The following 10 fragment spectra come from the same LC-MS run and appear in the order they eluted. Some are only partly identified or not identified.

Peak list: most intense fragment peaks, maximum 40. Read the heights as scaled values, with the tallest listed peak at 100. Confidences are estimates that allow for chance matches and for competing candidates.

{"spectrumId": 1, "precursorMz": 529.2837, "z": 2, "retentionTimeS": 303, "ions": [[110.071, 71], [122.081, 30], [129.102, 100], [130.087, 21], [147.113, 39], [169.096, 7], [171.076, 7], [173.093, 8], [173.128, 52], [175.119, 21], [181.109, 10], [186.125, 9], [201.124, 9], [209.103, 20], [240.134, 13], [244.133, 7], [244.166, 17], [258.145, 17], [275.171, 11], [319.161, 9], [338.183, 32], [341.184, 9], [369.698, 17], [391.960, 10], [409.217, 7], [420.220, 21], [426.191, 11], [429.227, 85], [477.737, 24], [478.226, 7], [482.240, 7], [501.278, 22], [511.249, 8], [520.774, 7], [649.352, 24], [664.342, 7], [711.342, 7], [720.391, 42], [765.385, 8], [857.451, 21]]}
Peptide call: TVHATTATQK (99%)
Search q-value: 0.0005
Neutral mass: 1056.553 Da
Order not fixed by the main ion series: T1-V2, T5-T8
Ions assigned: 110.071 (imm H), 129.102 (y1-H2O), 130.087 (y1-NH3), 147.113 (y1), 173.093 (int AT), 173.128 (a2), 181.109 (int HA-CO), 201.124 (b2), 209.103 (int HA), 258.145 (y2-NH3), 275.171 (y2), 338.183 (b3), 409.217 (b4), 420.220 (y8-H2O^2), 429.227 (y8^2), 520.774 (p-NH3^2), 649.352 (y6), 664.342 (b7-H2O), 720.391 (y7), 765.385 (b8-H2O), 857.451 (y8)

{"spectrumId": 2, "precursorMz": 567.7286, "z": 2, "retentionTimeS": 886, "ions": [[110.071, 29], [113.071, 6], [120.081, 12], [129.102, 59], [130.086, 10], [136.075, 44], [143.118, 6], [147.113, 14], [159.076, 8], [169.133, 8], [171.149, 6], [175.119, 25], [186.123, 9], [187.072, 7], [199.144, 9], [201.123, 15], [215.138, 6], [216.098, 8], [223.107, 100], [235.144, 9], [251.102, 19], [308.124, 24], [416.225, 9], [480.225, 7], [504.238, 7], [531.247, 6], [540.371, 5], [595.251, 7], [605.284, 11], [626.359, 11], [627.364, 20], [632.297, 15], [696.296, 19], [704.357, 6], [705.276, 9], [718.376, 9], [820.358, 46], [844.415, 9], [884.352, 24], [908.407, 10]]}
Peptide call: SYGMTDTM[Oxidation]GR (99%)
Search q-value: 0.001
Neutral mass: 1133.443 Da
Order not fixed by the main ion series: S1-Y2, T7-G9
Ions assigned: 136.075 (imm Y), 175.119 (y1), 223.107 (a2), 251.102 (b2), 308.124 (b3), 416.225 (y4-CH4SO), 480.225 (y4), 595.251 (y5), 632.297 (y6-CH4SO), 696.296 (y6), 820.358 (y8-CH4SO), 884.352 (y8)

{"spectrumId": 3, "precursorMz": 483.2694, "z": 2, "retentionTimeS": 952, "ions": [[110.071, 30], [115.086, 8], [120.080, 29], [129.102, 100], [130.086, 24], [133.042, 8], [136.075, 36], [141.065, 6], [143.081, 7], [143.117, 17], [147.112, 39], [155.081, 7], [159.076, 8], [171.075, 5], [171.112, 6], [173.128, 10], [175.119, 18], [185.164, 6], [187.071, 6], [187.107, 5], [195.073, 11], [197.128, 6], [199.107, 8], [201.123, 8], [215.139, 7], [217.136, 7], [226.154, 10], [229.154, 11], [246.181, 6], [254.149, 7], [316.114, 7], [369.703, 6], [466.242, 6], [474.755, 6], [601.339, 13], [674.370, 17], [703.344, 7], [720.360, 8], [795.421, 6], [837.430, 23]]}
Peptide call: KYGEELVK (98%)
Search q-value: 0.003
Neutral mass: 964.524 Da
Order not fixed by the main ion series: G3-L6
Ions assigned: 129.102 (y1-H2O), 130.086 (y1-NH3), 136.075 (imm Y), 147.112 (y1), 229.154 (y2-NH3), 246.181 (y2), 316.114 (int GEE), 474.755 (p-NH3^2), 674.370 (y6), 720.360 (b6), 837.430 (y7)

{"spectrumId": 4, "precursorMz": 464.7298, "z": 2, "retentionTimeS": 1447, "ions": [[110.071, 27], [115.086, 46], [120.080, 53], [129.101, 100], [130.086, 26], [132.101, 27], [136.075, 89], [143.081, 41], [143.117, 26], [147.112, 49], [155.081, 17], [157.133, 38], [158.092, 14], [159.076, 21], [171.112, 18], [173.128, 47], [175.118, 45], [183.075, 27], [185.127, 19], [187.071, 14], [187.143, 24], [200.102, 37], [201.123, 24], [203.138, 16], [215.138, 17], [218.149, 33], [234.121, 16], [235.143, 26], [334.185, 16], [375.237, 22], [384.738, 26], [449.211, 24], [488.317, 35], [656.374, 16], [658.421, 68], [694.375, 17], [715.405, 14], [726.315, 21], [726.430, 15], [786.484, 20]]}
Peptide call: unassigned
Neutral mass: 927.445 Da

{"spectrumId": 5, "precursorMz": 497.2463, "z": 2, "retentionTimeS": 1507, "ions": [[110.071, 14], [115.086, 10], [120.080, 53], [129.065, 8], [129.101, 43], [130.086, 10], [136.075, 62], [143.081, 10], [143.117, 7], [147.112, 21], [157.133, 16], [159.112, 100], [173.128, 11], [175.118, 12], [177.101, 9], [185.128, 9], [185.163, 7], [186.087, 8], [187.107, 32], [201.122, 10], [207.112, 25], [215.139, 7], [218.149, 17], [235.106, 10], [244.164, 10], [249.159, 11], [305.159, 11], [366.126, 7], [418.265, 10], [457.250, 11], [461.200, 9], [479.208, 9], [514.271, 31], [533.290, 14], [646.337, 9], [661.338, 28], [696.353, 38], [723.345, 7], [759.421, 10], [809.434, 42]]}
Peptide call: AGGFFGPQGR (99%)
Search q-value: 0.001
Neutral mass: 992.478 Da
Order not fixed by the main ion series: A1-G2, P7-G9
Ions assigned: 120.080 (imm F), 129.065 (b2), 175.118 (y1), 186.087 (b3), 457.250 (y4), 514.271 (y5), 661.338 (y6)

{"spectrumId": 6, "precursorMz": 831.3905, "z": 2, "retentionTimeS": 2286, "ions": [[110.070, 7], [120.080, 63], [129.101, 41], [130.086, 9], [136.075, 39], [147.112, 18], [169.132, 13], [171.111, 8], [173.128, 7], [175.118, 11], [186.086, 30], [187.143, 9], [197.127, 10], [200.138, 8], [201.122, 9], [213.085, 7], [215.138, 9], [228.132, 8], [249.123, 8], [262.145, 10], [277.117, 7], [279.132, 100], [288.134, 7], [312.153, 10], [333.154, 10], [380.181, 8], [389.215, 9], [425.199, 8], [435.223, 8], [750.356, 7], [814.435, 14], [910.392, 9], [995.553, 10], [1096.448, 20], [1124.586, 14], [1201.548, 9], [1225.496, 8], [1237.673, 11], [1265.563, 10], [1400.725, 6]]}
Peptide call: no reliable match
Neutral mass: 1660.766 Da

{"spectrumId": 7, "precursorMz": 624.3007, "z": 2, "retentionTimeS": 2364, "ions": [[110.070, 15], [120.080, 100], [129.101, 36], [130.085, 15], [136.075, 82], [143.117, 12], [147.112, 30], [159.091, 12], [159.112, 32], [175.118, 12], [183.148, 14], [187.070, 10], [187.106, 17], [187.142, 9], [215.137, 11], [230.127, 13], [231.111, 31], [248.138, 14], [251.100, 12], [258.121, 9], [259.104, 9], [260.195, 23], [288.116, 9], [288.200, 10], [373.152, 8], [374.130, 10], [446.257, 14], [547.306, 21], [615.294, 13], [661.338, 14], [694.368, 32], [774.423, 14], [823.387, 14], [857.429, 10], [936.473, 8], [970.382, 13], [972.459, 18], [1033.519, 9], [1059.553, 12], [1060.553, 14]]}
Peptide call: QFDYFTGELK (99%)
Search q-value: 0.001
Neutral mass: 1246.587 Da
Order not fixed by the main ion series: Q1-F2, G7-E8
Ions assigned: 120.080 (imm F), 129.101 (y1-H2O), 130.085 (y1-NH3), 136.075 (imm Y), 147.112 (y1), 187.070 (int GE), 248.138 (a2), 258.121 (b2-H2O), 259.104 (b2-NH3), 260.195 (y2), 288.116 (int TGE), 373.152 (b3-H2O), 374.130 (b3-NH3), 446.257 (y4), 547.306 (y5), 615.294 (p-H2O^2), 694.368 (y6), 857.429 (y7), 970.382 (b8-H2O), 972.459 (y8)

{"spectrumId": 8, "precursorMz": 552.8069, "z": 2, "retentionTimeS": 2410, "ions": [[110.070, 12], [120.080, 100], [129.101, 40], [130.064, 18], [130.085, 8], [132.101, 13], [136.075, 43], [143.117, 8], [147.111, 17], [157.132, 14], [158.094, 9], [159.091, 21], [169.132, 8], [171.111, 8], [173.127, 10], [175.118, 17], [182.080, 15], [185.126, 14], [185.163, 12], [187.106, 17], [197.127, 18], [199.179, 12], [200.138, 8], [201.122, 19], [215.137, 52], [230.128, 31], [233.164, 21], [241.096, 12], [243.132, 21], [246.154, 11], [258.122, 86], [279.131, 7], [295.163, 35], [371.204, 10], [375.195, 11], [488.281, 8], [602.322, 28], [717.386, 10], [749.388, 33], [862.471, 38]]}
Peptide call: none found
Neutral mass: 1103.599 Da

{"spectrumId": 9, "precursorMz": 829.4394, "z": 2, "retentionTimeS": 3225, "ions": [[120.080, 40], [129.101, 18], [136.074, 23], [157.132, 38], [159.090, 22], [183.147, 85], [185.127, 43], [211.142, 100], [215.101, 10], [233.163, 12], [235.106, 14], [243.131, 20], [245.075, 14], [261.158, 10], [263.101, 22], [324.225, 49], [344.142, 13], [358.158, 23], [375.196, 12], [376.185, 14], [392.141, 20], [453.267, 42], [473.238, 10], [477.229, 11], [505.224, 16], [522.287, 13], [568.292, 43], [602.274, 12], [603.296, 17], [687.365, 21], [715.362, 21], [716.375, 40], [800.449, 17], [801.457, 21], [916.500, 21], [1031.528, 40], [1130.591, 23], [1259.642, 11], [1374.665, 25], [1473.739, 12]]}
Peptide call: AIVDEVDSILIDEAR (70%); else ALVDEVDSILIDEAR (30%)
Leucine and isoleucine cannot be told apart here.
Neutral mass: 1656.864 Da
Ions assigned (top candidate): 157.132 (a2), 185.127 (b2), 344.142 (int VDE), 358.158 (int IDE), 375.196 (y3), 916.500 (y8), 1031.528 (y9), 1130.591 (y10), 1259.642 (y11), 1374.665 (y12), 1473.739 (y13)

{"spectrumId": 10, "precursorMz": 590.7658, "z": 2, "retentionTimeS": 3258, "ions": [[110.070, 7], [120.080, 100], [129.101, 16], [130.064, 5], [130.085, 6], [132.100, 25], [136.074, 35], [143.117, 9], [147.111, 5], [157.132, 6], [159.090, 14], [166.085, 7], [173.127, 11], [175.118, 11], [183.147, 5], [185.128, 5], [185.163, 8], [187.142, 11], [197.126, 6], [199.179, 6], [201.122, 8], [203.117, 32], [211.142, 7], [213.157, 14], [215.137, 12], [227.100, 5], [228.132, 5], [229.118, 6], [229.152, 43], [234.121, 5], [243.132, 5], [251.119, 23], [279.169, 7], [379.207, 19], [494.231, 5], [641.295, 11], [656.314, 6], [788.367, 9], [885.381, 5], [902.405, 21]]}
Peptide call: FMNFFDGFR (99%)
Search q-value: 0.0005
Neutral mass: 1179.517 Da
Order not fixed by the main ion series: F1-M2, G7-F8
Ions assigned: 120.080 (imm F), 175.118 (y1), 251.119 (a2), 379.207 (y3), 494.231 (y4), 641.295 (y5), 788.367 (y6), 885.381 (y7-NH3), 902.405 (y7)

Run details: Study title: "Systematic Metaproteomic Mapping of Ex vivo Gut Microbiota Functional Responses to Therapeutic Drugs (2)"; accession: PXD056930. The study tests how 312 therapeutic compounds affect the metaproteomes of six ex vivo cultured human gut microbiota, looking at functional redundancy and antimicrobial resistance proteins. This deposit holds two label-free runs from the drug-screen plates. Conditions of this sample: organism: human gut metagenome; material: feces (ex vivo cultured gut microbiota). Cleaved with trypsin. Spectra were acquired by HCD fragmentation; the instrument was Orbitrap Exploris 480.